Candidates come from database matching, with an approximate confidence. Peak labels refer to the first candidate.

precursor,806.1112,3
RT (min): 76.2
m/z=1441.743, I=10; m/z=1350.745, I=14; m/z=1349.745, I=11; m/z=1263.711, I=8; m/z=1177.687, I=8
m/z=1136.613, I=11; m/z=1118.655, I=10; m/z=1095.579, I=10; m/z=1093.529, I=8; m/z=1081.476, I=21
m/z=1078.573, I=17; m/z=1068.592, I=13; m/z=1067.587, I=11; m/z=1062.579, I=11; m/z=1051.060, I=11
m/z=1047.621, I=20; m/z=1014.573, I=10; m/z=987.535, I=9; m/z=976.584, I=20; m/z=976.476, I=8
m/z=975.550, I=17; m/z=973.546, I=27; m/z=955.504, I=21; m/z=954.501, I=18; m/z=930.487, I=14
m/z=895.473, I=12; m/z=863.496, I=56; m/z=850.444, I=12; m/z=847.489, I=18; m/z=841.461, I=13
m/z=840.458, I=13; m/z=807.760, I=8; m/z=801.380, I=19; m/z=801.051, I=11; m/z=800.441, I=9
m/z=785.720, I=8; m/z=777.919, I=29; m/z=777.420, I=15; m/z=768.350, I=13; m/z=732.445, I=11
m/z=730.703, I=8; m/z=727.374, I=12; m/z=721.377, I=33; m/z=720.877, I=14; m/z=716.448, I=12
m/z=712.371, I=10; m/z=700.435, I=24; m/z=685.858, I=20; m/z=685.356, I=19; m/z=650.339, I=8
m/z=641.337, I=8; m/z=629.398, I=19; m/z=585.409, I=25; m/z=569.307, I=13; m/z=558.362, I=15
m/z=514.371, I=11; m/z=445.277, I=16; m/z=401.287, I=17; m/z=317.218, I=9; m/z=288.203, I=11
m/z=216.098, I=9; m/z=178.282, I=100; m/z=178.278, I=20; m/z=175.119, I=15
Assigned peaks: 317.218: y3 +VAK, 445.277: y4 +Q, 558.362: y5 +L, 629.398: y6 +A, 700.435: y7 +A, 863.496: y8 +Y, 976.584: y9 +I, 1047.621: y10 +A, 1118.655: y11 +A, 1349.745: y14 +SSG, 727.374: b7, 840.458: b8 +L, 954.501: b10 +GG, 1067.587: b11 +I, 685.356: b15^2, 720.877: b16^2 +A, 777.420: b17^2 +I, 1051.060: y22-NH3^2, 1136.613: b12-H2O, 850.444: b18-NH3^2, 800.441: prec-NH3^3, 216.098: internal-SGA, 685.858: b15^2 isotope, 841.461: b8 isotope, 955.504: b10 isotope, 1068.592: b11 isotope, 1350.745: y14 isotope
Candidates, best first: {"AAREEGILGGISSGAAIYAALQVAK": "firm"}
Modified residues: none
Molecular formula: C106H178N30O34
Calculated monoisotopic mass: 2415.3122 Da
Error: -0.2 ppm
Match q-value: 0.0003
Source protein: Cysteine synthase (cysK, P37887)
Protein positions: 256-280
Probable co-eluting peptide: TMPHPGFPTDMQSQMM[+15.9949]ALLLR (3+), giving 175.119: y1, 288.203: y2, 401.287: y3, 514.371: y4, 585.409: y5, 732.445: y6, 768.350: b7, 1078.573: y9, 1081.476: b10

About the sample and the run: Sampled organism(s): Bacillus subtilis subsp. subtilis str. 168. Cells crosslinked in suspension with DSSO, lysed; soluble proteome fractionated by protein SEC into pools; tryptic digestion; crosslinked peptides enriched by SCX and separated by peptide SEC; Orbitrap Fusion Lumos or Q Exactive HF LC-MS/MS. Sample details: strain: 168; material: cells, soluble proteome; treatment: in-cell crosslinking with DSSO; extract: crosslinked peptides enriched by cation exchange and size exclusion chromatography. The digestion used trypsin. The instrument in this experiment was Orbitrap Fusion Lumos.